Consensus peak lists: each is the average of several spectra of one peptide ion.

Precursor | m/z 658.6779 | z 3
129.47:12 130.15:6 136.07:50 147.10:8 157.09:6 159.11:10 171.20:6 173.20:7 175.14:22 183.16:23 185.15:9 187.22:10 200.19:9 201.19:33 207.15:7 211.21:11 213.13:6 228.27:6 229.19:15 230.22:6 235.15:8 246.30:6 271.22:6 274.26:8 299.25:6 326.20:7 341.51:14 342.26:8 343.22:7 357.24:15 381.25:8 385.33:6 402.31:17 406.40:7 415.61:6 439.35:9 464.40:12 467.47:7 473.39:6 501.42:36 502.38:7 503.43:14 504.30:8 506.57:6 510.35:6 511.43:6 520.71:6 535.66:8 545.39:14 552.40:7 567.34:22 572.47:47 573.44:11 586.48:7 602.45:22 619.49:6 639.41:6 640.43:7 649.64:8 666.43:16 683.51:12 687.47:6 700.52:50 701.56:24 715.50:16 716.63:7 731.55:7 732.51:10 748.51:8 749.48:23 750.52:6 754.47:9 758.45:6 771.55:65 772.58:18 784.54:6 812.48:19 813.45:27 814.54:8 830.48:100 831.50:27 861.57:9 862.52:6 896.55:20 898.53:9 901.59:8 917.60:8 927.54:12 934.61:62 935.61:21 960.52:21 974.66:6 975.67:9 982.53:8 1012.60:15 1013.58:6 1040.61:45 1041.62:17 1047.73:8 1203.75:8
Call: WRSDGLDPLYAQAVQVR, 0.99
Mods: none
Molecular formula: C88H136N26O26
Monoisotopic mass: 1973.0119 Da
Intensity explained: 56%
Bonds covered: 11 of 16
Fragment matches:
ion	m/z
y1	175.14
y2	274.26
y3	402.31
y4	501.42
y5	572.47
y6	700.52
y7	771.55
y8	934.61
y9	1047.73
b4	545.39
b7	830.48
b8	927.54
b8^2	464.40
b9	1040.61
b10	1203.75
y3-17	385.33
y6-17	683.51
y7-17	754.47
y8-17	917.60
b7-18	812.48
b7-17	813.45
b5 or b10^2	602.45
b6 or y13^2	715.50
Y immonium	136.07
W immonium	159.11
y4 isotope	502.38
y5 isotope	573.44
y6 isotope	701.56
y7 isotope	772.58
b7-17 isotope	814.54
b7 isotope	831.50
y8 isotope	935.61
b9 isotope	1041.62

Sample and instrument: The sample was sourced from Zea mays. Fragment ions were generated by HCD. Fragment m/z values are accurate only to about 0.5.